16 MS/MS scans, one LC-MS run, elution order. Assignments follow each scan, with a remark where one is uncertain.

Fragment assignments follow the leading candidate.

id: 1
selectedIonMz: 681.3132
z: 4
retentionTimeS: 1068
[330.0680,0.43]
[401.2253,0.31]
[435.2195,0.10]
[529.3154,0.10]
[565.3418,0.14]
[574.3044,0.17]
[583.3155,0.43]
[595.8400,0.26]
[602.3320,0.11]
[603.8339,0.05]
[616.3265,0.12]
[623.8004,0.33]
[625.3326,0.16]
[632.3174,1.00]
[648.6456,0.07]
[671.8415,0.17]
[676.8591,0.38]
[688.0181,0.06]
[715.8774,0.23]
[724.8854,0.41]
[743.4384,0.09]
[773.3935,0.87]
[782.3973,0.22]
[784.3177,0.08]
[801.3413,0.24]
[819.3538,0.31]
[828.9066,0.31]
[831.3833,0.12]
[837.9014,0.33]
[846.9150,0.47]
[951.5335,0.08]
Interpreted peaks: y4 at 529.3154 | y6 +TL at 743.4384 | y8 +HA at 951.5335 | y10++ +S[+79.9663]Q at 623.8004 | y14++ at 831.3833 | b8 at 819.3538 | y11-H3PO4++ at 625.3326 | y13-H3PO4++ at 724.8854 | y14-H3PO4++ at 782.3973 | y15-H3PO4++ at 846.9150 | b8-H2O at 801.3413
Candidates:
* SEKNEGSSIEDAQTS[+79.9663]QHATLKPER | 80%
* SEKNEGSSIEDAQT[+79.9663]SQHATLKPER | 10%
The fragments leave the site open.
Source protein: CASP8-associated protein 2 (CASP8AP2, Q9UKL3) | Measured neutral mass: 2721.224 Da

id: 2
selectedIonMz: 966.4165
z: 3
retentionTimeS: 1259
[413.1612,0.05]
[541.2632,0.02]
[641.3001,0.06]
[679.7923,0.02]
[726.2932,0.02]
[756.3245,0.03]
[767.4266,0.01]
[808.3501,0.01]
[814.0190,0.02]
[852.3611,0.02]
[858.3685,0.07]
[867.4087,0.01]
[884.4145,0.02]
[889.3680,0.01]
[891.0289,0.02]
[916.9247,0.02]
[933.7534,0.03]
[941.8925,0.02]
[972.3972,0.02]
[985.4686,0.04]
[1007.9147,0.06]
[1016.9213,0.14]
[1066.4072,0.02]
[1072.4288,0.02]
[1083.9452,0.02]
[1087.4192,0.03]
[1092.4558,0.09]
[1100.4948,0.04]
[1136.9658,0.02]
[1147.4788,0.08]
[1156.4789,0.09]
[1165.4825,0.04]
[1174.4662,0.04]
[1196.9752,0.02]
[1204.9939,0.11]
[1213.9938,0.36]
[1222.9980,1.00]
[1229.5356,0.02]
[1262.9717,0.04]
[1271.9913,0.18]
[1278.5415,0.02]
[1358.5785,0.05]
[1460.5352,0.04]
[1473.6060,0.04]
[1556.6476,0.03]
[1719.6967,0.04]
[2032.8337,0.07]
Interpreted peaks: y5 at 641.3001 | y6 +D at 756.3245 | y7 +K at 884.4145 | y8 +T at 985.4686 | y9 +D at 1100.4948 | y10 +E at 1229.5356 | y11 +E at 1358.5785 | y11++ at 679.7923 | y12 +D at 1473.6060 | y21++ at 1271.9913 | y22+++ +K at 891.0289 | b7 at 767.4266 | y13-H2O at 1556.6476 | y14-H2O at 1719.6967 | y17-H3PO4 at 2032.8337 | y17-H3PO4++ at 1016.9213 | y20-H3PO4++ at 1174.4662 | y21-H3PO4++ at 1222.9980 | y21-H2O++ at 1262.9717 | prec-H3PO4+++ at 933.7534
Candidates:
* LLKPGEEPS[+79.9663]EYTDEEDTKDHNKQD | 50%
* LLKPGEEPSEYT[+79.9663]DEEDTKDHNKQD | 40%
The fragments leave the site open.
Source protein: Membrane-associated progesterone receptor component 2 (PGRMC2, O15173) | Measured neutral mass: 2896.228 Da

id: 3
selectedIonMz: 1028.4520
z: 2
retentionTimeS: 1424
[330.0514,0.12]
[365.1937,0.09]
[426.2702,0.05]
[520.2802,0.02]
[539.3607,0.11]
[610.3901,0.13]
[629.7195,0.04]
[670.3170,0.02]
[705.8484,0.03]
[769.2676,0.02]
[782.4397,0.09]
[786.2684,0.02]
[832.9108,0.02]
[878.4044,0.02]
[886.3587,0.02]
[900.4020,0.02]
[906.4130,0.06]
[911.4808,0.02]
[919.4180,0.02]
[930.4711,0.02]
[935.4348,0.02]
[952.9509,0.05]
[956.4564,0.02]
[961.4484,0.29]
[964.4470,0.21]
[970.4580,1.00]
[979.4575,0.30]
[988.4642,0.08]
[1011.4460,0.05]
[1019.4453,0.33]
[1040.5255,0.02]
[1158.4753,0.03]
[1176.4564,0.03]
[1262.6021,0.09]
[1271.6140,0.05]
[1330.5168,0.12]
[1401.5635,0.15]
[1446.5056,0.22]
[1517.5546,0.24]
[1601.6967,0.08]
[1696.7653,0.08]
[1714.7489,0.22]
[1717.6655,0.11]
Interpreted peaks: y12 at 1446.5056 | y13 +A at 1517.5546 | y15 +SL at 1717.6655 | b4 at 426.2702 | b6 +LA at 610.3901 | b8 +GD at 782.4397 | b9 +E at 911.4808 | b10 +E at 1040.5255 | b16-H3PO4 at 1714.7489 | b17-H3PO4++ at 906.4130 | prec-H3PO4++ at 979.4575 | prec-H2O++ at 1019.4453
Candidates:
* KPLSLAGDEETEC[+57.0215]QSS[+79.9663]PK | 75%
* KPLSLAGDEETEC[+57.0215]QS[+79.9663]SPK | 15%
* KPLSLAGDEET[+79.9663]EC[+57.0215]QSSPK | 5%
The fragments leave the site open.
Source protein: tRNA 2'-phosphotransferase 1 (TRPT1, Q86TN4) | Measured neutral mass: 2054.889 Da

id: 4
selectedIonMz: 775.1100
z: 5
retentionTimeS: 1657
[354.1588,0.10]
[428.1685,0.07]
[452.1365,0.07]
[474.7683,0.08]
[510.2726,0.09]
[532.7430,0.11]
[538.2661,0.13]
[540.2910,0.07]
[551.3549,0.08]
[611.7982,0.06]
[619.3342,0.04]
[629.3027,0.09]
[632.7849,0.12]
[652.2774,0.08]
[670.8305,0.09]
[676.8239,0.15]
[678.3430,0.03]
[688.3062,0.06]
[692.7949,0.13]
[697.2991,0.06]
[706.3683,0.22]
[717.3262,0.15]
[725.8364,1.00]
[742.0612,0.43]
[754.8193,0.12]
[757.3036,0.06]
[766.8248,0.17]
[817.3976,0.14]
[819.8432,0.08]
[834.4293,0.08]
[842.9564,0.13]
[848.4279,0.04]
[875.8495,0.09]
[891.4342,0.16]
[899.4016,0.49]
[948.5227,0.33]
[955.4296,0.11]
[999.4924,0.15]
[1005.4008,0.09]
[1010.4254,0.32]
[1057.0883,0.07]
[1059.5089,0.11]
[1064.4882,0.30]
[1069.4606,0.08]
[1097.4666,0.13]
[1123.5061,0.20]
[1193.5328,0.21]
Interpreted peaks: y6 at 619.3342 | y7 +S at 706.3683 | y8 +Q at 834.4293 | y10 +DD at 1064.4882 | y10++ at 532.7430 | y11 +E at 1193.5328 | y12++ +A at 632.7849 | y13++ +E at 697.2991 | y14++ +D at 754.8193 | b4 at 510.2726 | y8-NH3 at 817.3976 | y13-H2O++ at 688.3062 | b6-NH3 at 757.3036
Candidates:
* FKPHPS[+79.9663]NMMSKLS[+79.9663]SEDEEEDEAEDDQSEASGKK | 15%
* FKPHPS[+79.9663]NMMSKLSS[+79.9663]EDEEEDEAEDDQSEASGKK | 15%
* FKPHPSNMMS[+79.9663]KLS[+79.9663]SEDEEEDEAEDDQSEASGKK | 15%
* FKPHPSNMMS[+79.9663]KLSS[+79.9663]EDEEEDEAEDDQSEASGKK | 15%
The fragments leave the site open.
Measured neutral mass: 3870.514 Da

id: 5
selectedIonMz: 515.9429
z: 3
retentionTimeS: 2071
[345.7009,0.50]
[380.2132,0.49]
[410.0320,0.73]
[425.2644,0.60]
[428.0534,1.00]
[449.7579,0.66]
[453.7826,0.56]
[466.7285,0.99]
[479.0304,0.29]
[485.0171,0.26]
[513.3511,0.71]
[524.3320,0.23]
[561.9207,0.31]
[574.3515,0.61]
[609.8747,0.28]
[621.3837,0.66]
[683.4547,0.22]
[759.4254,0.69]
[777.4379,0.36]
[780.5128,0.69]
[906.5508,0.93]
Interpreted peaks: y4 at 513.3511 | y6 +GL at 683.4547 | y7 +P at 780.5128 | y8-H3PO4++ at 425.2644 | y9-H3PO4 at 906.5508 | y9-H3PO4++ at 453.7826 | y12-H3PO4++ at 574.3515 | y13-H3PO4++ at 609.8747
Candidates:
* SAAAGALGS[+79.9663]PGLPLRK | 80%
Measured neutral mass: 1544.807 Da

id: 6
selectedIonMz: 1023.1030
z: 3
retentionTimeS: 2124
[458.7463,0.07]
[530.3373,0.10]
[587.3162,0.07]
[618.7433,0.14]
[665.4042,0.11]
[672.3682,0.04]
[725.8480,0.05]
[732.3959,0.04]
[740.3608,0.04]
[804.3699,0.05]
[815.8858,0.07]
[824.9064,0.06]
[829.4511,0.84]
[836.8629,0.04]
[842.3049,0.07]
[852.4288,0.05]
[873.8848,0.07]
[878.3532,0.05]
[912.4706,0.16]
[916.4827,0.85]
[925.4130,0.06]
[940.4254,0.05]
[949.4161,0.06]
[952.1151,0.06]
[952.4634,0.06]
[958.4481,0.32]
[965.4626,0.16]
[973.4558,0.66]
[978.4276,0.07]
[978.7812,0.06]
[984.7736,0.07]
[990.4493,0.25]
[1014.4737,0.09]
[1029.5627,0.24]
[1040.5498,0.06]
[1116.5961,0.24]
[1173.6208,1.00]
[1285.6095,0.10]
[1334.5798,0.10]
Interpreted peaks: y4 at 530.3373 | y6 +SD at 732.3959 | y7 +P at 829.4511 | y8 +S at 916.4827 | y8++ at 458.7463 | y9 +L at 1029.5627 | y10 +S at 1116.5961 | y11 +G at 1173.6208 | y11++ at 587.3162 | y13++ +GL at 672.3682 | y19-H3PO4++ at 1014.4737 | y25-NH3++ at 1334.5798 | b16-H3PO4++ at 842.3049 | prec-H3PO4+++ at 990.4493
Candidates:
* SS[+79.9663]QGTESGKDS[+79.9663]EQENGLGSLSPSDLNKR | 20%
* SSQGTES[+79.9663]GKDS[+79.9663]EQENGLGSLSPSDLNKR | 15%
* SSQGT[+79.9663]ESGKDS[+79.9663]EQENGLGSLSPSDLNKR | 10%
* S[+79.9663]SQGTESGKDS[+79.9663]EQENGLGSLSPSDLNKR | 10%
The fragments leave the site open.
Measured neutral mass: 3066.287 Da

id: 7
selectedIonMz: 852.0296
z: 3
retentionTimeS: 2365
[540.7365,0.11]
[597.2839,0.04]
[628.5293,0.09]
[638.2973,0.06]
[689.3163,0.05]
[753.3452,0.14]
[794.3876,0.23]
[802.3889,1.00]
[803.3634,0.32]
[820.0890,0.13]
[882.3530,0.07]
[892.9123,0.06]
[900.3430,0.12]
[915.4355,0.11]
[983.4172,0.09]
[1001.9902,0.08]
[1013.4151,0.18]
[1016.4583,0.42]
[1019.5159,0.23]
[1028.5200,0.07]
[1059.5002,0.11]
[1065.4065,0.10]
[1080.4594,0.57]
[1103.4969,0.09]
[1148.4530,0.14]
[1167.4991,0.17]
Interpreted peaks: y6 at 638.2973 | y8 +ED at 882.3530 | y9 +T at 983.4172 | y10 +P at 1080.4594 | y10++ at 540.7365 | y11 +S at 1167.4991 | b8 at 900.3430 | b9 +L at 1013.4151 | y11-CH4SO at 1103.4969 | b9-H3PO4 at 915.4355 | b10-H3PO4 at 1028.5200
Candidates:
* SLSKS[+79.9663]DSDLLTC[+57.0215]SPTEDATM[+15.9949]GSR | 25%
* SLS[+79.9663]KSDSDLLTC[+57.0215]SPTEDATM[+15.9949]GSR | 25%
* S[+79.9663]LSKSDSDLLTC[+57.0215]SPTEDATM[+15.9949]GSR | 20%
* SLSKSDS[+79.9663]DLLTC[+57.0215]SPTEDATM[+15.9949]GSR | 15%
The fragments leave the site open.
Source protein: Ankyrin repeat and SAM domain-containing protein 1A (ANKS1A, Q92625) | Measured neutral mass: 2553.067 Da

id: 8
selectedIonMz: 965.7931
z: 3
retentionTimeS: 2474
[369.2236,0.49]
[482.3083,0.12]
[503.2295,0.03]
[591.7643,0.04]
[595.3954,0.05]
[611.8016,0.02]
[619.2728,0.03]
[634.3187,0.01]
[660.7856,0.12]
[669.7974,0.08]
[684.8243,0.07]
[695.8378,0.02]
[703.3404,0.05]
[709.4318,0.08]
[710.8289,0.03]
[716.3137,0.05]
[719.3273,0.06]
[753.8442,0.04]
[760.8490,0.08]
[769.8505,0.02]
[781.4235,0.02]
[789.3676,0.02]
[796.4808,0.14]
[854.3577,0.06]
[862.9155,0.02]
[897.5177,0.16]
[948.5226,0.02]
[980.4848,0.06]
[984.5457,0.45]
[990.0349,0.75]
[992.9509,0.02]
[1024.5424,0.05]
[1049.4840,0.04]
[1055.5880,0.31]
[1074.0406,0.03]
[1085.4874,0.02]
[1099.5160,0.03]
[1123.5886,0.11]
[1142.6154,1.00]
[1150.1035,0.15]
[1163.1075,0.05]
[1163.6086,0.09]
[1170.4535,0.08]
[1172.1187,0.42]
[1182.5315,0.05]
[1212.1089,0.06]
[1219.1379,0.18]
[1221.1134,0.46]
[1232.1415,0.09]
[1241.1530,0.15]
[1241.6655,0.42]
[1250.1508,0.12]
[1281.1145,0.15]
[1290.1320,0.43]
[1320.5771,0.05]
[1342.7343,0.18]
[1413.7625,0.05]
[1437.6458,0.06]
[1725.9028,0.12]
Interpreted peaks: y3 +PPR at 369.2236 | y4 +I at 482.3083 | y5 +I at 595.3954 | y6 +N at 709.4318 | y7 +S at 796.4808 | y8 +T at 897.5177 | y9 +S at 984.5457 | y10 +A at 1055.5880 | y11 +S at 1142.6154 | y12 +V at 1241.6655 | y13 +T at 1342.7343 | y14 +A at 1413.7625 | y18 at 1725.9028 | y20++ +PR at 990.0349 | y24++ at 1221.1134 | b10 at 1170.4535 | y21-H3PO4++ at 1024.5424 | y23-H3PO4++ at 1123.5886 | y24-H3PO4++ at 1172.1187 | y24-H2O++ at 1212.1089 | internal-PPTS[+79.9663]PR at 716.3137
Candidates:
* TVSS[+79.9663]PPTS[+79.9663]PRPGSAATVSASTSNIIPPR | 60%
* T[+79.9663]VSSPPTS[+79.9663]PRPGSAATVSASTSNIIPPR | 25%
* TVS[+79.9663]SPPTS[+79.9663]PRPGSAATVSASTSNIIPPR | 10%
The fragments leave the site open.
Source protein: Signal recognition particle subunit SRP72 (SRP72, O76094) | Measured neutral mass: 2894.357 Da

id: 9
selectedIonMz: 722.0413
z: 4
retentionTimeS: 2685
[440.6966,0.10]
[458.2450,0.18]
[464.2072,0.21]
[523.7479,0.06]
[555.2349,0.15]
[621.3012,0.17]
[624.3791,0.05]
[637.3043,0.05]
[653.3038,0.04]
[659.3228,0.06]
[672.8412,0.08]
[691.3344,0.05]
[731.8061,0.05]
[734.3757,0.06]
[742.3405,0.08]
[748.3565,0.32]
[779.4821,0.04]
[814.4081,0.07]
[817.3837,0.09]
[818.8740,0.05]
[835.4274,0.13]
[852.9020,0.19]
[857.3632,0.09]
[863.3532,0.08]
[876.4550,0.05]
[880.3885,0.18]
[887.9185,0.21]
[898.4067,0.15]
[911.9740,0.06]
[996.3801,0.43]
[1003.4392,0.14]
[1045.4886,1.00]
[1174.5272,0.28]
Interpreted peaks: y5 at 621.3012 | y6 +L at 734.3757 | y7 +T at 835.4274 | b7 at 814.4081 | y11-H3PO4++ at 653.3038
Candidates:
* SLLSHEFQDET[+79.9663]DT[+79.9663]EEETLYSSKH | 25%
* S[+79.9663]LLSHEFQDETDT[+79.9663]EEETLYSSKH | 10%
* SLLS[+79.9663]HEFQDETDT[+79.9663]EEETLYSSKH | 10%
The fragments leave the site open.
Measured neutral mass: 2884.136 Da

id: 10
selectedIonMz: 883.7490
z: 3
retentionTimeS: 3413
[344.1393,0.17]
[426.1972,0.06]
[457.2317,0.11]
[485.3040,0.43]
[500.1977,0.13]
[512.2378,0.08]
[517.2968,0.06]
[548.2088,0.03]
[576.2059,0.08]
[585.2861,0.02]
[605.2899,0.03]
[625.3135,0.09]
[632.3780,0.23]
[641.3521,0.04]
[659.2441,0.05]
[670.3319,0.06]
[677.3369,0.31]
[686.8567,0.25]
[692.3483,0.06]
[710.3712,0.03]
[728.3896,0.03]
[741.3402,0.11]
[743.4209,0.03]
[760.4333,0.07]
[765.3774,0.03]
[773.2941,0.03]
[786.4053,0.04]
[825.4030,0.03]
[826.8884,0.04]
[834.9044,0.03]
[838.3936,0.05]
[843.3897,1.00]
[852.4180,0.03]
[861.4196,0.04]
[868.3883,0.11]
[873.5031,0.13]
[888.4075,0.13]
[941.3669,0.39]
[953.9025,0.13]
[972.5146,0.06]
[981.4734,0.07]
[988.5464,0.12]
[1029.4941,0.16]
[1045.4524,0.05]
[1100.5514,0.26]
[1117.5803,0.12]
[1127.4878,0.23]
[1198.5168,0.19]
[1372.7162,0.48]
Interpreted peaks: y4 at 485.3040 | y5 +F at 632.3780 | y6 +Q at 760.4333 | y7 +I at 873.5031 | y8 +D at 988.5464 | y9 +E at 1117.5803 | y12 +PGT at 1372.7162 | y12++ at 686.8567 | y6-NH3 at 743.4209 | y9-NH3 at 1100.5514 | b7-H2O at 773.2941 | internal-PGTED at 500.1977 | internal-PS[+79.9663]PDV at 576.2059
Candidates:
* NTPS[+79.9663]PDVTLGTNPGTEDIQFPIQK | 45%
* NT[+79.9663]PSPDVTLGTNPGTEDIQFPIQK | 25%
* NTPSPDVT[+79.9663]LGTNPGTEDIQFPIQK | 15%
The fragments leave the site open.
Source protein: SURP and G-patch domain-containing protein 2 (SUGP2, Q8IX01) | Measured neutral mass: 2648.225 Da

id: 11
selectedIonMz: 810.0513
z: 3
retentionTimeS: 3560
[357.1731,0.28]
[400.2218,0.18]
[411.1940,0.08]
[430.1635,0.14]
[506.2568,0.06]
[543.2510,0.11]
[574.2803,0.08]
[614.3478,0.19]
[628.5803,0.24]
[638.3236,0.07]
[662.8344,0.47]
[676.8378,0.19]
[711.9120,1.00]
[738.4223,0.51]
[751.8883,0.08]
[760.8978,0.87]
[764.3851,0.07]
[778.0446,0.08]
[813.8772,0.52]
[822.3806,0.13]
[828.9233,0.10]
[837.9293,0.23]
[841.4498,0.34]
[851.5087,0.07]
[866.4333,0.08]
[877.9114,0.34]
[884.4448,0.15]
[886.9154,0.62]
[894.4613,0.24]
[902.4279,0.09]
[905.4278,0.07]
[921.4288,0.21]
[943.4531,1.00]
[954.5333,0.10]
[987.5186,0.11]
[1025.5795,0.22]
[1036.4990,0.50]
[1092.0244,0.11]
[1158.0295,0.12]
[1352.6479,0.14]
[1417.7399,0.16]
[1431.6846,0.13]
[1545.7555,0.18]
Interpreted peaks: y12 at 1352.6479 | y12++ at 676.8378 | y14++ +QY at 822.3806 | y15++ +E at 886.9154 | y16++ +L at 943.4531 | y17++ +W at 1036.4990 | y19++ +DQ at 1158.0295 | b3 +IDQ at 357.1731 | b4 +W at 543.2510 | y8-H3PO4 at 841.4498 | y8-H2O at 921.4288 | y9-H3PO4 at 954.5333 | y10-H3PO4 at 1025.5795 | y13-H3PO4 at 1417.7399 | y14-NH3++ at 813.8772 | y15-H3PO4++ at 837.9293 | y15-H2O++ at 877.9114 | y16-H3PO4++ at 894.4613 | y17-H3PO4++ at 987.5186 | y18-NH3++ at 1092.0244 | b5-H2O at 638.3236
Candidates:
* IDQWLEQYTQAIETAGRT[+79.9663]PK | 70%
* IDQWLEQYTQAIET[+79.9663]AGRTPK | 20%
The fragments leave the site open.
Source protein: Lymphocyte-specific protein 1 (LSP1, P33241) | Measured neutral mass: 2427.132 Da

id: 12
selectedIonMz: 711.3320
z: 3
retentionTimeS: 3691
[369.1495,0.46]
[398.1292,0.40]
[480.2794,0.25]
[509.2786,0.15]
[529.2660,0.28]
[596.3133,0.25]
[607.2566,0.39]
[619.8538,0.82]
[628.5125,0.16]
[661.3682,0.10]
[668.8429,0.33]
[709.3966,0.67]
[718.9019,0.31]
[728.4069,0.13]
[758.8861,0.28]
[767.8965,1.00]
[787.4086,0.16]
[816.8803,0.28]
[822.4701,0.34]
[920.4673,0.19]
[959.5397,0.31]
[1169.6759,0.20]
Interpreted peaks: y5 at 607.2566 | y8 +LLS at 920.4673 | y9++ +H at 529.2660 | y14++ at 816.8803 | y5-H3PO4 at 509.2786 | y6-H3PO4 at 596.3133 | y7-H3PO4 at 709.3966 | y8-H3PO4 at 822.4701 | y9-H3PO4 at 959.5397 | y9-H3PO4++ at 480.2794 | y11-H3PO4 at 1169.6759 | y12-H3PO4++ at 668.8429 | y14-H3PO4++ at 767.8965
Candidates:
* EAGELPTS[+79.9663]PLHLLSPGT[+79.9663]PR | 85%
Chemical formula: C87H144N24O34P2 | Precursor error: -0.5 ppm | Matched intensity: 62% | Source protein: Lethal(3)malignant brain tumor-like protein 2 (L3MBTL2, Q969R5) | Measured neutral mass: 2130.974 Da | Order not shown by the fragments: E1-L5, P6-L10, L12-S14, P15-R19

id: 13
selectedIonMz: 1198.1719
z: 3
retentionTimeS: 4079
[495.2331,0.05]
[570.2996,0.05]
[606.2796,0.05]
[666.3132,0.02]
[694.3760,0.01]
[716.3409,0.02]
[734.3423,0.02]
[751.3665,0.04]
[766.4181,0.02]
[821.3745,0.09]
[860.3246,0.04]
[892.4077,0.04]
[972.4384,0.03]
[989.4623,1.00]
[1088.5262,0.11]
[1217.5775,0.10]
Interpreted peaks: y5 at 606.2796 | y6 +Q at 734.3423 | y7 +S at 821.3745 | y8 +A at 892.4077 | y9 +P at 989.4623 | y9++ at 495.2331 | y10 +V at 1088.5262 | y11 +E at 1217.5775 | y6-H2O at 716.3409 | y9-NH3 at 972.4384
Candidates:
* DEKENLAT[+79.9663]LFGDMEDLTDEEEVPASQSTENR | 35%
* DEKENLATLFGDMEDLT[+79.9663]DEEEVPASQSTENR | 25%
The fragments leave the site open.
Measured neutral mass: 3591.494 Da

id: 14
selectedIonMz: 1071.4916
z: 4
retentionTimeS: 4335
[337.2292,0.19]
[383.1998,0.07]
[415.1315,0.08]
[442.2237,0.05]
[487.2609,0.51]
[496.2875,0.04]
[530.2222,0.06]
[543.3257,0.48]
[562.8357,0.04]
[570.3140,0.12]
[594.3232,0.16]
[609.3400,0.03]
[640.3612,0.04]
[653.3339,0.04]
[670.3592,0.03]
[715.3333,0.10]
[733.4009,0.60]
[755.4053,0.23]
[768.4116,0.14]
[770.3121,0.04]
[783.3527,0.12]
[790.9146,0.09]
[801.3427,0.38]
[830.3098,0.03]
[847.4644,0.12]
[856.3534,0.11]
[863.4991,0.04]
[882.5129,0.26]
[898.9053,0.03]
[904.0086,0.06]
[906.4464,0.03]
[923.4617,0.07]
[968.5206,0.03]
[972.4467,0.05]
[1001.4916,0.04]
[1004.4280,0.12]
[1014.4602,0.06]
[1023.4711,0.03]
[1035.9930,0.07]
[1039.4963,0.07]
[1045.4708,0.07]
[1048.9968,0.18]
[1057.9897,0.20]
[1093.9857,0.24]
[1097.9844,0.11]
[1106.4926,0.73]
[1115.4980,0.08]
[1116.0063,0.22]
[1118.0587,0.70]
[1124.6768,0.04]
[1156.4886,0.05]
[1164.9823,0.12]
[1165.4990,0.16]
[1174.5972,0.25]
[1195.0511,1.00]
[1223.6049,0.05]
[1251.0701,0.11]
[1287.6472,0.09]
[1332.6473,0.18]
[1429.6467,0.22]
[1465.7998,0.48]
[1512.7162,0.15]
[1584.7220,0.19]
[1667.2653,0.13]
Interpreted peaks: y5 at 543.3257 | y7 +PD at 755.4053 | y10 +LKK at 1124.6768 | y10++ at 562.8357 | y13 +PED at 1465.7998 | y13++ at 733.4009 | y14++ +D at 790.9146 | y15++ +L at 847.4644 | y16++ +L at 904.0086 | y17++ +E at 968.5206 | y21++ at 1223.6049 | y20-H3PO4++ at 1118.0587 | y21-H3PO4++ at 1174.5972 | y27-H3PO4++ at 1512.7162 | b4-H2O at 496.2875 | b7-H2O at 768.4116 | b9-H2O at 1014.4602
Candidates:
* LWTLSANDMEDDSMDLIDS[+79.9663]DELLDPEDLKKPDPASLR | 90%
Chemical formula: C179H285N44O71PS2 | Precursor error: +3.5 ppm | Matched intensity: 33% | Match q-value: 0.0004 | Source protein: Anamorsin (CIAPIN1, Q6FI81) | Measured neutral mass: 4281.937 Da | Order not shown by the fragments: L1-L16, I17-D20, P25-D27, L28-K30, P31-D32, P33-R37

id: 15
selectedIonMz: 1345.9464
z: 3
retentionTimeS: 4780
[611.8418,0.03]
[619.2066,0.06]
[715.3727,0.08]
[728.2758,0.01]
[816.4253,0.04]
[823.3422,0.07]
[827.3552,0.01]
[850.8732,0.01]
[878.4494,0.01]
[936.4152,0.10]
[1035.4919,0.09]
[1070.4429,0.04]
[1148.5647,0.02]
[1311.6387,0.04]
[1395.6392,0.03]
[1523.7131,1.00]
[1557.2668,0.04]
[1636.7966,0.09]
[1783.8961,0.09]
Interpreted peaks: y7 at 823.3422 | y8 +L at 936.4152 | y9 +V at 1035.4919 | y10 +L at 1148.5647 | y11 +Y at 1311.6387 | y13 +PD at 1523.7131 | y14 +L at 1636.7966 | y15 +F at 1783.8961 | b7 at 728.2758 | b8 +V at 827.3552 | b19++ at 1070.4429 | b25-H3PO4++ at 1395.6392
Candidates:
* DDPNTNAVATEETRSES[+79.9663]ELLFLPDYLVLSNC[+57.0215]ETGR | 25%
* DDPNTNAVATEETRS[+79.9663]ESELLFLPDYLVLSNC[+57.0215]ETGR | 25%
* DDPNTNAVAT[+79.9663]EETRSESELLFLPDYLVLSNC[+57.0215]ETGR | 20%
* DDPNTNAVATEET[+79.9663]RSESELLFLPDYLVLSNC[+57.0215]ETGR | 15%
The fragments leave the site open.
Source protein: GRB2-associated-binding protein 3 (GAB3, Q8WWW8) | Measured neutral mass: 4034.817 Da

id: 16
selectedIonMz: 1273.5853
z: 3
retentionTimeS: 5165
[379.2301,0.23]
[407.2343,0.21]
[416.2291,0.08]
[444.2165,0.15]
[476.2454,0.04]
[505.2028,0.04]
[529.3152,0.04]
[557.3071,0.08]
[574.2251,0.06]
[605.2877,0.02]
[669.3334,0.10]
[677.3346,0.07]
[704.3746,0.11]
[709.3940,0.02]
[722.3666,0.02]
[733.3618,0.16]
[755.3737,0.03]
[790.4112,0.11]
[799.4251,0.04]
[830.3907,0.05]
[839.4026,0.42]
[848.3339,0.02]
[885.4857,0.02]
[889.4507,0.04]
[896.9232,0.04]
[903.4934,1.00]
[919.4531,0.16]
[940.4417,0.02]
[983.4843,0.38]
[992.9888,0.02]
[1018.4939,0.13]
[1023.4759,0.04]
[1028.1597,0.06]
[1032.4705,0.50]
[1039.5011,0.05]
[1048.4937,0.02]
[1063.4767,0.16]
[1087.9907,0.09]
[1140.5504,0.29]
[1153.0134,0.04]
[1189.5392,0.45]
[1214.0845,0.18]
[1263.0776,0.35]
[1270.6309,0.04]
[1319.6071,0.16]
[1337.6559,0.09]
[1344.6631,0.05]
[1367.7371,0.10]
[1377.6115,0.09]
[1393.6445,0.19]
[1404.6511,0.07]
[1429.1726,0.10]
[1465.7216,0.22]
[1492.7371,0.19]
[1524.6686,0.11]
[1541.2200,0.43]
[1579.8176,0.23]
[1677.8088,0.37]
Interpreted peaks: y7 at 709.3940 | y9 +PP at 903.4934 | y12 +PRT[+79.9663] at 1337.6559 | y12++ at 669.3334 | y14 +GA at 1465.7216 | y14++ at 733.3618 | y16 +PD at 1677.8088 | y16++ at 839.4026 | y17++ +D at 896.9232 | y18++ +S at 940.4417 | y20++ +PS at 1032.4705 | y23++ +GQE at 1189.5392 | y24++ +F at 1263.0776 | y25++ +L at 1319.6071 | y29++ at 1541.2200 | y9-H2O at 885.4857 | y14-H3PO4 at 1367.7371 | y16-H3PO4 at 1579.8176 | y16-H3PO4++ at 790.4112 | y16-H2O++ at 830.3907 | y20-H3PO4++ at 983.4843 | y20-H2O++ at 1023.4759 | y21-H2O++ at 1087.9907 | y23-H3PO4++ at 1140.5504 | y24-H3PO4++ at 1214.0845 | y25-H3PO4++ at 1270.6309 | b4-NH3 at 505.2028 | internal-PQAFL at 557.3071 | internal-PQAFLF at 704.3746
Candidates:
* QIS[+79.9663]ISEPQAFLFGQEPSSDPDGAPRT[+79.9663]PPGVTFSAK | 65%
* QISIS[+79.9663]EPQAFLFGQEPSSDPDGAPRT[+79.9663]PPGVTFSAK | 20%
The fragments leave the site open.
Source protein: Ras-related protein Rab-44 (RAB44, Q7Z6P3) | Measured neutral mass: 3817.734 Da

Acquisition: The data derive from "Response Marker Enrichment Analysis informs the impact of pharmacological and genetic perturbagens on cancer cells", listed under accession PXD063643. The biological material was derived from Homo sapiens. Sample conditions: strain: P31/FUJ; material: acute myeloid leukaemia cell line cells; health: acute myeloid leukaemia; treatment: cytarabine; dose: 2 µM; time: 24 h; extract: phosphopeptide enrichment (TiO2). Cleaved with trypsin. The experiment used Q Exactive as its mass spectrometer.